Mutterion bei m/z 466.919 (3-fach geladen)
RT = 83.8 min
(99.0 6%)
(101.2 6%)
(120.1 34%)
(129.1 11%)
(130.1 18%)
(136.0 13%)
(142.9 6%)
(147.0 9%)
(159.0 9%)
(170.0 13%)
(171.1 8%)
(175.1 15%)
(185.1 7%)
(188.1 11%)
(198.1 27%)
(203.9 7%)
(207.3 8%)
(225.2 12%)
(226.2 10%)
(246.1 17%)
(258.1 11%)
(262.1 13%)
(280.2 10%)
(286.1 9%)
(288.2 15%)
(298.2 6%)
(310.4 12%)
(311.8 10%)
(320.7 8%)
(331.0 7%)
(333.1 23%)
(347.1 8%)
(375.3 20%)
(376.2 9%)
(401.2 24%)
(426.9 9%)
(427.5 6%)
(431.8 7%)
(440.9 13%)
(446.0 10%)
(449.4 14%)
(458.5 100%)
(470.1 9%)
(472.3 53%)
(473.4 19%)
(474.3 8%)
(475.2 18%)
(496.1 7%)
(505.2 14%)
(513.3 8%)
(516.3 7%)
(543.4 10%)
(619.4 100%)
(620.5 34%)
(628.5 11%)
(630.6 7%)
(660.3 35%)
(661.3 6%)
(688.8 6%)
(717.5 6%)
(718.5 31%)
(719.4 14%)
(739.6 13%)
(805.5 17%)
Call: C[Carbamidomethyl]VAELGPQAVGAVK 0.80 or FGKAFAFSPDLAK 0.05
Observed mass: 1397.735 Da
Ion assignments (best match):
(99.0 6%) "unknown"
(101.2 6%) "unknown"
(120.1 34%) "unknown"
(129.1 11%) "y1-H2O+"
(130.1 18%) "y1-NH3+"
(136.0 13%) "unknown"
(142.9 6%) "unknown"
(147.0 9%) "y1+"
(159.0 9%) "unknown"
(170.0 13%) "unknown"
(171.1 8%) "unknown"
(175.1 15%) "unknown"
(185.1 7%) "unknown"
(188.1 11%) "unknown"
(198.1 27%) "unknown"
(203.9 7%) "unknown"
(207.3 8%) "unknown"
(225.2 12%) "unknown"
(226.2 10%) "unknown"
(246.1 17%) "y2+"
(258.1 11%) "unknown"
(262.1 13%) "unknown"
(280.2 10%) "unknown"
(286.1 9%) "unknown"
(288.2 15%) "unknown"
(298.2 6%) "unknown"
(310.4 12%) "unknown"
(311.8 10%) "unknown"
(320.7 8%) "unknown"
(331.0 7%) "b3+"
(333.1 23%) "unknown"
(347.1 8%) "unknown"
(375.3 20%) "unknown"
(376.2 9%) "unknown"
(401.2 24%) "unknown"
(426.9 9%) "unknown"
(427.5 6%) "unknown"
(431.8 7%) "unknown"
(440.9 13%) "unknown"
(446.0 10%) "unknown"
(449.4 14%) "unknown"
(458.5 100%) "unknown"
(470.1 9%) "unknown"
(472.3 53%) "unknown"
(473.4 19%) "unknown"
(474.3 8%) "unknown"
(475.2 18%) "unknown"
(496.1 7%) "unknown"
(505.2 14%) "unknown"
(513.3 8%) "b10++"
(516.3 7%) "unknown"
(543.4 10%) "unknown"
(619.4 100%) "unknown"
(620.5 34%) "unknown"
(628.5 11%) "unknown"
(630.6 7%) "unknown"
(660.3 35%) "unknown"
(661.3 6%) "unknown"
(688.8 6%) "unknown"
(717.5 6%) "unknown"
(718.5 31%) "unknown"
(719.4 14%) "unknown"
(739.6 13%) "unknown"
(805.5 17%) "unknown"

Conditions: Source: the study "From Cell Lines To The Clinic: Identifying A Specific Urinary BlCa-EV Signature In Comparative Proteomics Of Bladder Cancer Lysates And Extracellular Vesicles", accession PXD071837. Sample from Homo sapiens. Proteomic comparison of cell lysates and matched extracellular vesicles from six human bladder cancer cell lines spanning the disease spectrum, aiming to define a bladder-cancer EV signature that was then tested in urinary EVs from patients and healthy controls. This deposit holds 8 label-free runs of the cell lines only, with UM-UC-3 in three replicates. Protease: trypsin. Instrument used: Orbitrap Eclipse. Fragmentation used: HCD. Fragments were measured at unit resolution, so match them within 0.5 m/z.